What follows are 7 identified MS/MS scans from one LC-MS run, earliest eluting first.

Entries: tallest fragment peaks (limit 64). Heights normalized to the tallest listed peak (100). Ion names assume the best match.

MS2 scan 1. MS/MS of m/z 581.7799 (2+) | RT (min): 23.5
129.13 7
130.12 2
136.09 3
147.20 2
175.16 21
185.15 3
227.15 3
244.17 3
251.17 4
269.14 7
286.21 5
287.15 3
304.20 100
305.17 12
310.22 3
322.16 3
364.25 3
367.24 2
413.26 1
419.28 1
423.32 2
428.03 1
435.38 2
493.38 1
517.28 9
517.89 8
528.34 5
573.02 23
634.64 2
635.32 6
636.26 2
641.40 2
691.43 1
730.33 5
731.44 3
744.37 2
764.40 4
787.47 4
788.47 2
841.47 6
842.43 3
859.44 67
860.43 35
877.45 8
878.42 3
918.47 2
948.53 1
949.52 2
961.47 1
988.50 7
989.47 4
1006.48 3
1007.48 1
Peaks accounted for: 175.16: y1, 269.14: b2-NH3, 304.20: y2, 419.28: y3, 517.28: y8^2, 528.34: b4, 573.02: parent-H2O^2, 635.32: y5, 636.26: y5 iso1, 641.40: b5, 744.37: b6, 764.40: y6, 841.47: b7-H2O, 859.44: b7, 860.43: b7 iso1, 877.45: y7, 878.42: y7 iso1, 988.50: b8, 989.47: b8 iso1
Peptide call: ERLELCDER
Reliability: 90%

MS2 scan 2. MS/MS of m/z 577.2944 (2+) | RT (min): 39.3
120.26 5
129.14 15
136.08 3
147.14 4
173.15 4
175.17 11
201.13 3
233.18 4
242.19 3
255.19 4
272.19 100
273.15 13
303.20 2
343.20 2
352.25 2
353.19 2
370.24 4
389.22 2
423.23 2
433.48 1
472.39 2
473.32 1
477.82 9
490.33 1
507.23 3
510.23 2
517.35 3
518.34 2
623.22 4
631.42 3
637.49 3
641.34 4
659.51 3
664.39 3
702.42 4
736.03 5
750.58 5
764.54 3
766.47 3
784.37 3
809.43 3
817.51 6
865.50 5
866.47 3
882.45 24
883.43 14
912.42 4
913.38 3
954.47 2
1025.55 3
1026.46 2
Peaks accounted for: 175.17: y1, 242.19: b2, 255.19: y2-NH3, 272.19: y2, 352.25: b3-H2O, 370.24: b3, 517.35: b4, 664.39: b5, 766.47: y6-H2O, 784.37: y6, 865.50: b7-NH3, 866.47: b7-NH3 iso1, 882.45: b7, 883.43: b7 iso1, 912.42: y7, 913.38: y7 iso1, 1025.55: y8, 1026.46: y8 iso1
Peptide call: KLQFFCDPR
Reliability: 90%

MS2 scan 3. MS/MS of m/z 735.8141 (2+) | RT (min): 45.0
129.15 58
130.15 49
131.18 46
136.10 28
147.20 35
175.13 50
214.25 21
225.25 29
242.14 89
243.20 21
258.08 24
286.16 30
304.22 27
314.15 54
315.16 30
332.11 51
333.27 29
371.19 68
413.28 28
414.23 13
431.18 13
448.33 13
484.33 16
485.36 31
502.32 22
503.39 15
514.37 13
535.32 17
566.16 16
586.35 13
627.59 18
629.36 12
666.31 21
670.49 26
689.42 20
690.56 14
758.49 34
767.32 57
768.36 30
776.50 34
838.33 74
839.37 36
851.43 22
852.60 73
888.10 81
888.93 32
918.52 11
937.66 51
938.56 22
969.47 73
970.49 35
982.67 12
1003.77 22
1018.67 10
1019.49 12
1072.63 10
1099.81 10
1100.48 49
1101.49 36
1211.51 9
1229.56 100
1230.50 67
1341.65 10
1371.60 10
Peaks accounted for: 175.13: y1, 214.25: a2, 225.25: b2-NH3, 242.14: b2, 286.16: y2-H2O, 304.22: y2, 371.19: b3, 484.33: b4-H2O, 485.36: y8^2, 502.32: b4, 535.32: y4, 666.31: y5, 670.49: y11-H2O^2, 767.32: y6, 768.36: y6 iso1, 838.33: y7, 839.37: y7 iso1, 969.47: y8, 970.49: y8 iso1, 1100.48: y9, 1101.49: y9 iso1, 1211.51: y10-H2O, 1229.56: y10, 1230.50: y10 iso1
Peptide call: LQEMMATMCQER
Reliability: 90%

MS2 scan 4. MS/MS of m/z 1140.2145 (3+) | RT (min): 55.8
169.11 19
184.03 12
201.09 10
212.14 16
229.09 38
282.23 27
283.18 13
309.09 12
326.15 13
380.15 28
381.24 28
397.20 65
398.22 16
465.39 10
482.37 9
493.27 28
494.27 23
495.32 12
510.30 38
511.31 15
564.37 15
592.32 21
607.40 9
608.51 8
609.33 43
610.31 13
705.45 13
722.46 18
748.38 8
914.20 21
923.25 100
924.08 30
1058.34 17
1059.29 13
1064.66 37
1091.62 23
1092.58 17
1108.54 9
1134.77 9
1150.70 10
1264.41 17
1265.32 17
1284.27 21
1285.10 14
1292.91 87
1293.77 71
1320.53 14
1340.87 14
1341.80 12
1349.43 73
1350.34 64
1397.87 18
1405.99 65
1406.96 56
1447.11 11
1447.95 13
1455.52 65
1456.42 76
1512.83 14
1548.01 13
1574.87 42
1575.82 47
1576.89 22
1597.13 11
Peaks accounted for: 201.09: a2, 212.14: b2-NH3, 229.09: b2, 309.09: b3-NH3, 326.15: b3, 380.15: b4-NH3, 397.20: b4, 398.22: b4 iso1, 482.37: y9^2 or a5, 493.27: y4, 510.30: b5, 511.31: b5 iso1, 564.37: y5, 592.32: b6-NH3, 609.33: b6, 610.31: b6 iso1, 705.45: b7-NH3 or y19^3, 722.46: b7, 748.38: y7, 1064.66: y30^3, 1091.62: y11, 1092.58: y11 iso1, 1264.41: y23^2, 1292.91: y24^2, 1320.53: y13, 1349.43: y25^2, 1405.99: y26^2, 1455.52: y27^2
Peptide call: NNPAIVIIGNNGQIHYDHQNDGASQALASCQR
Reliability: 90%

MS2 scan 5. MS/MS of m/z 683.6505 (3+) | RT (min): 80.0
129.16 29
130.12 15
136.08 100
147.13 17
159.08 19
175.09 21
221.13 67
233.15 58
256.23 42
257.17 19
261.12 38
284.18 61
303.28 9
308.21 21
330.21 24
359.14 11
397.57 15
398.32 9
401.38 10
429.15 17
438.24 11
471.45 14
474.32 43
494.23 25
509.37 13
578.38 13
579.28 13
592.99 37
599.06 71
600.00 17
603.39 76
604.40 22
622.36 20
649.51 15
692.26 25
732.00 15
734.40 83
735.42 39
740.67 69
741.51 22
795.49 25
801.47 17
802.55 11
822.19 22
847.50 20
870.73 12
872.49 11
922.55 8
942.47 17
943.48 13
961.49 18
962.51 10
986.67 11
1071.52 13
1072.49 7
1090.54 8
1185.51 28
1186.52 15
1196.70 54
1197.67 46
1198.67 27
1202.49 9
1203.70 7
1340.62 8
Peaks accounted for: 175.09: y1, 471.45: b8-H2O^2, 474.32: y4, 578.38: b5-H2O, 579.28: b5-NH3, 592.99: b10-H2O^2, 603.39: y5, 604.40: y5 iso1, 649.51: b11-H2O^2, 692.26: b6-NH3, 734.40: y6, 735.42: y6 iso1, 847.50: y7, 961.49: y8, 962.51: y8 iso1, 1090.54: y9, 1202.49: b10, 1340.62: y11
Peptide call: QQAMHLCFENLMEGIER
Reliability: 90%

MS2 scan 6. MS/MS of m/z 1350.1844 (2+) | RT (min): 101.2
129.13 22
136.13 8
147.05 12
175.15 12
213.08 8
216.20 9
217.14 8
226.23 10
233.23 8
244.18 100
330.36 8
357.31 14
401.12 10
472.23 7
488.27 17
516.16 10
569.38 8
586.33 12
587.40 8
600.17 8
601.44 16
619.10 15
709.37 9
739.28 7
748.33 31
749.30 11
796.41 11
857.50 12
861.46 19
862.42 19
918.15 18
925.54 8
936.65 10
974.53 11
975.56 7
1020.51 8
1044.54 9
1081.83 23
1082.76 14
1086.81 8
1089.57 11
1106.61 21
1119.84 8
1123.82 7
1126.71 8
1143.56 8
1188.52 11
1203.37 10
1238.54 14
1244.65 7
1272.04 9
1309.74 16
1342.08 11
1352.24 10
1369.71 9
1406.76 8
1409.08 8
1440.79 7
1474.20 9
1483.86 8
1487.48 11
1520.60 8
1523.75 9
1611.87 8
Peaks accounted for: 129.13: y1-H2O, 147.05: y1, 217.14: b2, 226.23: y2-H2O, 244.18: y2, 357.31: y3, 488.27: y4, 601.44: y5, 748.33: b7, 749.30: b7 iso1, 861.46: b8, 925.54: y8, 936.65: b17^2, 974.53: b9, 975.56: b9 iso1, 1081.83: y9, 1082.76: y9 iso1, 1089.57: b10, 1106.61: b20^2, 1309.74: y11
Peptide call: ICEDSAEILDSDVLDRPLNIMIPK
Reliability: 90%

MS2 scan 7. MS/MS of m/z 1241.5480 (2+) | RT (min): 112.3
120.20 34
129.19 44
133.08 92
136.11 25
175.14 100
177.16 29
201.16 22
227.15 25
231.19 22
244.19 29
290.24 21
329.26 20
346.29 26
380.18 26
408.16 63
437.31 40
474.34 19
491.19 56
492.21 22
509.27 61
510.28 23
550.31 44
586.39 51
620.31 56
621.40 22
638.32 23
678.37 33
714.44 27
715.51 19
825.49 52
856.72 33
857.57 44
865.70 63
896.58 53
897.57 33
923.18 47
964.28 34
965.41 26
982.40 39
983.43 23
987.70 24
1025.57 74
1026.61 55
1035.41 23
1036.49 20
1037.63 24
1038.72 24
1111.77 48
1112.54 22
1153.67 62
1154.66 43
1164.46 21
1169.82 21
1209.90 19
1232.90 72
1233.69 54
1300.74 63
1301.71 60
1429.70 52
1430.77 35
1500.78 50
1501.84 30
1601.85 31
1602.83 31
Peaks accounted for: 120.20: imm F, 175.14: y1, 290.24: y2, 380.18: a3, 408.16: b3, 437.31: y3, 491.19: b4-H2O, 492.21: b4-H2O iso1, 509.27: b4, 510.28: b4 iso1, 550.31: y4, 620.31: b5-H2O, 621.40: b5-H2O iso1, 638.32: b5, 678.37: y5, 825.49: y6, 865.70: y14^2, 896.58: y7, 897.57: y7 iso1, 923.18: y15^2, 982.40: b8, 983.43: b8 iso1, 987.70: y16^2, 1025.57: y8, 1026.61: y8 iso1, 1035.41: b9-H2O, 1111.77: y18^2, 1153.67: y9, 1154.66: y9 iso1, 1164.46: b10-H2O, 1232.90: parent-H2O^2, 1300.74: y10, 1301.71: y10 iso1, 1429.70: y11, 1430.77: y11 iso1, 1500.78: y12, 1501.84: y12 iso1, 1601.85: y13, 1602.83: y13 iso1
Peptide call: [+42.0106]-CDFTEDQTAEFKEAFQLFDR
Reliability: 90%

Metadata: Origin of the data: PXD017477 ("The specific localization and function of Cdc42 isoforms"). The biological source of the sample is Homo sapiens. Conditions of this sample: strain: HEK; material: cell lysate; extract: GFP-Trap immunoprecipitation, on-bead trypsin/LysC digest; time: 2 days after transfection. The digestion used trypsin. The fragmentation method was HCD, and the measurements were made on Orbitrap Fusion. Fragment m/z values are accurate only to about 0.5.